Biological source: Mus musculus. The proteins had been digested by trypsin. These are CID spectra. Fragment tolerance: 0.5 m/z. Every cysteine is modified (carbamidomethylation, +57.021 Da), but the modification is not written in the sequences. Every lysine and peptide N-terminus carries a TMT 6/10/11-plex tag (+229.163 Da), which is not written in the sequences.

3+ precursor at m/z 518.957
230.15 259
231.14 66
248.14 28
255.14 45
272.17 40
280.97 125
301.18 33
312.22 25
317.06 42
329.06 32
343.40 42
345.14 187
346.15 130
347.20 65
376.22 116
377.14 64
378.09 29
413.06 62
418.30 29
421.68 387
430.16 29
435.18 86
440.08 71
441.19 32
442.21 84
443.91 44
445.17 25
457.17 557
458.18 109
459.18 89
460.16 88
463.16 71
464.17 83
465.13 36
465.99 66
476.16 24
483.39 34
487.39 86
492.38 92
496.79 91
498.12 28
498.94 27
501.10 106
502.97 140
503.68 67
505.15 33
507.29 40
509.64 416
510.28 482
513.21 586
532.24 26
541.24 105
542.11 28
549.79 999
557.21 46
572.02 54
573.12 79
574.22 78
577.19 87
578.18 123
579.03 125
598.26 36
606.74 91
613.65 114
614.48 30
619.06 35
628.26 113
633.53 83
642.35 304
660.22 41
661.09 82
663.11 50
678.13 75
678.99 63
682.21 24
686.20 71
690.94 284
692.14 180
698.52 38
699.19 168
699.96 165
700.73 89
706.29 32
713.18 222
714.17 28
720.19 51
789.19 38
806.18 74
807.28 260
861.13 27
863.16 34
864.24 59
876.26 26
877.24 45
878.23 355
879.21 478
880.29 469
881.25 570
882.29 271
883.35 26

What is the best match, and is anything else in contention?
VLVGDRNDNAPR
Confidence: very high, 99%

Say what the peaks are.
272.17 = y2 | 457.17 = y4 | 421.68 = y7^2 | 442.21 = b2 | 435.18 = b6^2 | 492.38 = b7^2 | 549.79 = b8^2 | 606.74 = b9^2 | 642.35 = b10^2 | 690.94 = b11^2 | 633.53 = b10-18^2 | 513.21 = prec-18^3 | 458.18 = y4 isotope